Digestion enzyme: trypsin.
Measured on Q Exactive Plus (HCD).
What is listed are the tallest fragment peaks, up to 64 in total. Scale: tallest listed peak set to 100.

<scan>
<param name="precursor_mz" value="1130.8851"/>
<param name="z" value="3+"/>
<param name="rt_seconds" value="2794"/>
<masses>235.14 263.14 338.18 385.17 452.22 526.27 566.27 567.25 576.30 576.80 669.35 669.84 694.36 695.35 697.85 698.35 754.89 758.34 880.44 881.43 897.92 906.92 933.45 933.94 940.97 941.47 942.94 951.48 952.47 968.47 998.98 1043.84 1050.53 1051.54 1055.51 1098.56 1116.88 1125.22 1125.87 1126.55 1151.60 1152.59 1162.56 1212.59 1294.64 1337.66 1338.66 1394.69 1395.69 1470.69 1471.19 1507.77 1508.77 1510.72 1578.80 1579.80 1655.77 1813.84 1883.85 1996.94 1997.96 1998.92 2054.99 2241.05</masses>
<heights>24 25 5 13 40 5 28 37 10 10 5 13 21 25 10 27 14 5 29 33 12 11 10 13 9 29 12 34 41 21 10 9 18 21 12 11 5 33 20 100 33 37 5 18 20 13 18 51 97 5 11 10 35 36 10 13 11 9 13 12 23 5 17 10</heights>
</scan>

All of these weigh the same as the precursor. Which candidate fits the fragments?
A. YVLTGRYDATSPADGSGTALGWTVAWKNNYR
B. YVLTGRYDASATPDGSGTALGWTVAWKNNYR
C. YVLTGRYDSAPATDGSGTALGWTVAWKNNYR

YVLTGRYDSAPATDGSGTALGWTVAWKNNYR, choice C. Count the b and y ions that match: 25 for A, 26 for B and 28 for C.

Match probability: 99%
Annotated peaks: 235.14 a2, 263.14 b2, 338.18 y2, 385.17 int(PATD), 452.22 y3, 566.27 y4, 576.30 y9^2, 576.80 y9^2 isotope, 669.35 y10^2, 694.36 y5, 697.85 y11^2, 698.35 b13^2, 880.44 y6, 897.92 b18-18^2, 906.92 b18^2, 933.45 b19-18^2, 933.94 b19-17^2, 940.97 y17^2, 951.48 y7, 968.47 b8, 998.98 b20^2, 1050.53 y8, 1051.54 y8 isotope, 1055.51 b9, 1125.22 prec-17^3, 1126.55 b10, 1151.60 y9, 1294.64 b12, 1337.66 y10, 1338.66 y10 isotope, 1394.69 y11, 1395.69 b13, 1507.77 y12, 1510.72 b14, 1578.80 y13, 1579.80 y13 isotope, 1883.85 b19, 1996.94 b20, 1997.96 b20 isotope